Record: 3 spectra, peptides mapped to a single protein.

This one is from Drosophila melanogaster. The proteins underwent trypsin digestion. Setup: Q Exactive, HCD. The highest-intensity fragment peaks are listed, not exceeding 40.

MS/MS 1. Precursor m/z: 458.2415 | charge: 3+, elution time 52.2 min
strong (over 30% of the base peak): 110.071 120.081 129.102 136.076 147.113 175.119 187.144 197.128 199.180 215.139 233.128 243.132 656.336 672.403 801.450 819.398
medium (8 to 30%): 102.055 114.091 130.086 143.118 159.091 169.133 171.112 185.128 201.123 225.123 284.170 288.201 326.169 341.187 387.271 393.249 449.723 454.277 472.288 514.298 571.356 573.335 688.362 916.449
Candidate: ELTLPYSDLGHK (0.99)
Marked peaks:
102.055	a1
110.071	imm H
129.102	y1-H2O
130.086	y1-NH3
136.076	imm Y
143.118	int(LG-CO)
147.113	y1
171.112	int(LG)
215.139	a2
225.123	b2-H2O
243.132	b2
284.170	y2
326.169	b3-H2O
341.187	y3
449.723	y8-H2O++
454.277	y4
656.336	y6
819.398	y7
916.449	y8

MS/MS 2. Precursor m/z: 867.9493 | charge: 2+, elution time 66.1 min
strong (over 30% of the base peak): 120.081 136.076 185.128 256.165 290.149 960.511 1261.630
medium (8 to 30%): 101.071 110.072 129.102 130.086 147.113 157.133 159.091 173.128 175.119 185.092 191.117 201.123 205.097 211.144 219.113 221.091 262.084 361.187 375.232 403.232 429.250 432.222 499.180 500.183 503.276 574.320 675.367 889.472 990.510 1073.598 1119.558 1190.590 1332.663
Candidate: LAAFAAAESDLTAQVEK (0.99)
Marked peaks:
101.071	imm Q
120.081	imm F
129.102	y1-H2O
130.086	y1-NH3
147.113	y1
157.133	a2
185.128	b2
191.117	int(AF-CO)
219.113	int(AF)
256.165	b3
290.149	int(AAF)
361.187	int(AAFA)
403.232	b4
574.320	y5
675.367	y6
990.510	y9
1119.558	y10
1190.590	y11
1261.630	y12
1332.663	y13

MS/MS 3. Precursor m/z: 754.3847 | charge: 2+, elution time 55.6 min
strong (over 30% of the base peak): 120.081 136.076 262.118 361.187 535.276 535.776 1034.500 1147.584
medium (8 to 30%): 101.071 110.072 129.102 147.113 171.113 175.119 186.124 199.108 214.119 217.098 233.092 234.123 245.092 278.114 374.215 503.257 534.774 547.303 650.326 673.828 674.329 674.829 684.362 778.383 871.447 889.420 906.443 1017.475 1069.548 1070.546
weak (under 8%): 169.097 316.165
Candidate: FNVLQQQFEAQR (0.99)
Marked peaks:
101.071	imm Q
120.081	imm F
175.119	y1
186.124	int(NV-CO)
214.119	int(NV)
234.123	a2
245.092	b2-NH3
262.118	b2
361.187	b3
374.215	y3
503.257	y4
650.326	y5
778.383	y6
889.420	y7-NH3
906.443	y7
1017.475	y8-NH3
1034.500	y8
1147.584	y9

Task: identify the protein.
Nuclear pore complex protein Nup133 (Nup133, Q9VCW3).

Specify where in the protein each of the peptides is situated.
ELTLPYSDLGHK (156-167), FNVLQQQFEAQR (877-888), LAAFAAAESDLTAQVEK (1021-1037).

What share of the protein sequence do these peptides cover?
They cover 41 of 1200 residues (3%).